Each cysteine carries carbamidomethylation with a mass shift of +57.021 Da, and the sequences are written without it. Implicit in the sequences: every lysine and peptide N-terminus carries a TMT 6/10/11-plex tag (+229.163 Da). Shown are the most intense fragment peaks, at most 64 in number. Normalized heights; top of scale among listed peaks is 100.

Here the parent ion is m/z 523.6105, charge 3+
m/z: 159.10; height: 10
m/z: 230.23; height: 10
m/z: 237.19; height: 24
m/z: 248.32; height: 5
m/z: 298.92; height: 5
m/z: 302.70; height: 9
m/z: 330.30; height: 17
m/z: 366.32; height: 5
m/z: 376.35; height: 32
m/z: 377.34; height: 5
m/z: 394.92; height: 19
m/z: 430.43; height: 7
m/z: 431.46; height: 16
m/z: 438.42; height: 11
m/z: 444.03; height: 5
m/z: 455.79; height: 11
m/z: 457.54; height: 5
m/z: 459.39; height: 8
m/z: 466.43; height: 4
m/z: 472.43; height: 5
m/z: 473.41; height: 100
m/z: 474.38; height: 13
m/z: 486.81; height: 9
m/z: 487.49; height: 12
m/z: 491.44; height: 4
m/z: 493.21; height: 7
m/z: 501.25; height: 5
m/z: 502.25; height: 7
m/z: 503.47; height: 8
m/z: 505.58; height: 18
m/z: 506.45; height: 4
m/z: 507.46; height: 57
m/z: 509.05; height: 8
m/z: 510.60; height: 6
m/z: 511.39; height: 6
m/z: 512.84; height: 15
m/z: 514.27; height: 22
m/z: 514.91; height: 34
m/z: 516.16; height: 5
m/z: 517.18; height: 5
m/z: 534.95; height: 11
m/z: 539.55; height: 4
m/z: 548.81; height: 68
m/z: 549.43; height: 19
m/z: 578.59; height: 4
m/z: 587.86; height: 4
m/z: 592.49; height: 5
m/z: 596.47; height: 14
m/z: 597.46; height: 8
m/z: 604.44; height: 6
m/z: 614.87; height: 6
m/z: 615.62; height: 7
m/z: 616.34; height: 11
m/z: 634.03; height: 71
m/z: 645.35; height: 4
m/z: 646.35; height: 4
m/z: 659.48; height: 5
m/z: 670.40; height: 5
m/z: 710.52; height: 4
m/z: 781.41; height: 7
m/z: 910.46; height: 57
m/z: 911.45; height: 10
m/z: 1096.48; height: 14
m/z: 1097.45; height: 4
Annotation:
376.35  y(1)+ +K
473.41  y(2)+ +P
237.19  y(2)++
659.48  y(3)+ +W
330.30  y(3)++
394.92  y(4)++ +E
430.43  y(5)++ +A
710.52  b(4)+
781.41  b(5)+ +A
910.46  b(6)+ +E
455.79  b(6)++
1096.48  b(7)+ +W
548.81  b(7)++
159.10  immonium W
377.34  y(1)+ 13C
474.38  y(2)+ 13C
911.45  b(6)+ 13C
1097.45  b(7)+ 13C
Potential peptides:
* EMYGAEWPK	99%
Chemical formula: C67[13C]8H111N13[15N]2O19S; Calculated monoisotopic mass: 1567.8110 Da; Bonds covered: 5 of 8; Residues the ladder does not order: E1-G4

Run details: Species: Homo sapiens. Proteolysis: trypsin. Instrument and fragmentation method: Orbitrap Fusion Lumos, CID. The fragment scans are low resolution (about ±0.5 m/z).